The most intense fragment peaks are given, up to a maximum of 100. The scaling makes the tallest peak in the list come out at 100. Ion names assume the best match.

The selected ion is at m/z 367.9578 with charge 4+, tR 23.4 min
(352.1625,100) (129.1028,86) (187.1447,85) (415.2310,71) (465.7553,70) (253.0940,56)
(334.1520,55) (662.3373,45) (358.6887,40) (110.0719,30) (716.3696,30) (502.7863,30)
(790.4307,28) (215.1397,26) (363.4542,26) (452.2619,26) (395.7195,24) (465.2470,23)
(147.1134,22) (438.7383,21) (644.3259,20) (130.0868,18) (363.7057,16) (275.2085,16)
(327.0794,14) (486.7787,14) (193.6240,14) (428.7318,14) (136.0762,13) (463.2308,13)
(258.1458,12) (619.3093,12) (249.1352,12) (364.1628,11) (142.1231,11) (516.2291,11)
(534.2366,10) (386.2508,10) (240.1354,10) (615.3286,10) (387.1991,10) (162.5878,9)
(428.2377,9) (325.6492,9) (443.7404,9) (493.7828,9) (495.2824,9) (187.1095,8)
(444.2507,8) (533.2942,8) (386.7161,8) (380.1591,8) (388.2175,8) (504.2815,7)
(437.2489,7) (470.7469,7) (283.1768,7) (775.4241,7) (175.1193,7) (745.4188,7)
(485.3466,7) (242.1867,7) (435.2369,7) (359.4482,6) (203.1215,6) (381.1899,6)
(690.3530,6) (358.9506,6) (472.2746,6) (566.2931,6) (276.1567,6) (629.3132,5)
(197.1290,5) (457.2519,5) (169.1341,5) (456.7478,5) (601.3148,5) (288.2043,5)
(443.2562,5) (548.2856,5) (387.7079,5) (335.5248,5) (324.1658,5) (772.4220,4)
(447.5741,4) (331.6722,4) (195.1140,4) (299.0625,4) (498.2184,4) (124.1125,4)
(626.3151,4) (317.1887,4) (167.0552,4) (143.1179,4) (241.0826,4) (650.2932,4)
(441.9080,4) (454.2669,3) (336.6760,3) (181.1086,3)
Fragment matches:
- imm H, 110.0719
- y_1-H2O, 129.1028
- y_1-NH3, 130.0868
- y_1, 147.1134
- int LT-CO, 187.1447
- y_3-H2O^2, 193.6240
- int LT-H2O, 197.1290
- int LT, 215.1397
- int LK, 242.1867
- b_2, 253.0940
- y_4-H2O^2, 258.1458
- y_2, 275.2085
- a_3, 324.1658
- y_5^2, 331.6722
- b_3-H2O, 334.1520
- y_8^3, 335.5248
- b_3, 352.1625
- prec-H2O^4, 363.4542
- prec-H2O^4 iso1, 363.7057
- y_6-H2O^2, 386.7161
- y_6^2, 395.7195
- a_4, 437.2489
- y_7-H2O^2, 443.2562
- y_7^2, 452.2619
- b_4, 465.2470
- int TLKE, 472.2746
- y_8-H2O^2, 493.7828
- y_8^2, 502.7863
- int KEEE, 516.2291
- y_4, 533.2942
- b_5-H2O, 548.2856
- b_5, 566.2931
- y_5-H2O, 644.3259
- y_5, 662.3373
- y_6-H2O, 772.4220
- y_6, 790.4307
Best candidate: HDVLTLKEEEKK 99%
Mods: none
Calculated monoisotopic mass: 1467.7933 Da
Error: +6.0 ppm
Explained intensity: 56%
Backbone bonds with an ion: 9 of 11
Protein's organism: Homo sapiens
Measured neutral mass: 1467.802 Da
Stretches of unproven order: H1-D2

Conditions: This sample is of Homo sapiens origin. Protease used: trypsin. These are HCD spectra.